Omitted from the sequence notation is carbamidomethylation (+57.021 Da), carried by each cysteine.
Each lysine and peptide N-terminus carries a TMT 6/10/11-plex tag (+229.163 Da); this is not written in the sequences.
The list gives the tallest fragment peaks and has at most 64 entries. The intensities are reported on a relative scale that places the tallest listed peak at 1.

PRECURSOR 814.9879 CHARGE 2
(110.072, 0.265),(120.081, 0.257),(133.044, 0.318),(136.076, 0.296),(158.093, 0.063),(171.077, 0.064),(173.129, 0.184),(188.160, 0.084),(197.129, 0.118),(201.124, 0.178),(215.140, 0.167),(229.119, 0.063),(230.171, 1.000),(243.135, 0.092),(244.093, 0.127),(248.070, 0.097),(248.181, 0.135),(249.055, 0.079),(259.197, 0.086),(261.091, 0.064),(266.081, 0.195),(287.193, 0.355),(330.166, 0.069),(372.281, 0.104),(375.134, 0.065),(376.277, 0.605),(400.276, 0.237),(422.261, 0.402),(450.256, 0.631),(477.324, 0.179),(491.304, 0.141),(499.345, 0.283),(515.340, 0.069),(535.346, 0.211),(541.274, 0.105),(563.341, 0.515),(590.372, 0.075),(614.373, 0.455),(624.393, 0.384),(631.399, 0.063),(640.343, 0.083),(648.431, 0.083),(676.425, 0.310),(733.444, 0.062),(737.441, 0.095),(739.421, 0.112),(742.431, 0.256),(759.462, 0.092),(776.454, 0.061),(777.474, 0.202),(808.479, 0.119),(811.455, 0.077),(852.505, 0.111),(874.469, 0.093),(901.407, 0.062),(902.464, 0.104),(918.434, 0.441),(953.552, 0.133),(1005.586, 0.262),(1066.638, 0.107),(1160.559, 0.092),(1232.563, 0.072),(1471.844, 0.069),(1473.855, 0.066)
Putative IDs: {"GYLLTLN[+0.9840]FTK": "firm"}
Modifications: deamidation on N7
Calculated mass: 1627.9591 Da
Error: +1.3 ppm
Intensity explained: 58%
Backbone bonds with an ion: 9 of 9
Protein: Lysosome-associated membrane glycoprotein 1 (Lamp1, P11438)
Protein's organism: Mus musculus
Matched peaks: imm. F (120.081), imm. Y (136.076), internal LT-H2O (197.129), internal LN[+0.9840]-CO (201.124), internal LT (215.140), internal LN[+0.9840] (229.119), tag ion (230.171), a1+ (259.197), b1+ (287.193), internal TLN[+0.9840] (330.166), y1+ (376.277), a2+ (422.261), b2+ (450.256), y2+ (477.324), a3+ (535.346), b3+ (563.341), y3+ (624.393), a4+ (648.431), b4+ (676.425), y4+ (739.421), b5-H2O+ (759.462), b5+ (777.474), y5+ (852.505), y6+ (953.552), b7+ (1005.586), y7+ (1066.638)

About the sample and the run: Sampled organism(s): Mus musculus. Recorded for this sample: strain: C57BL/6J; material: pancreatic islets.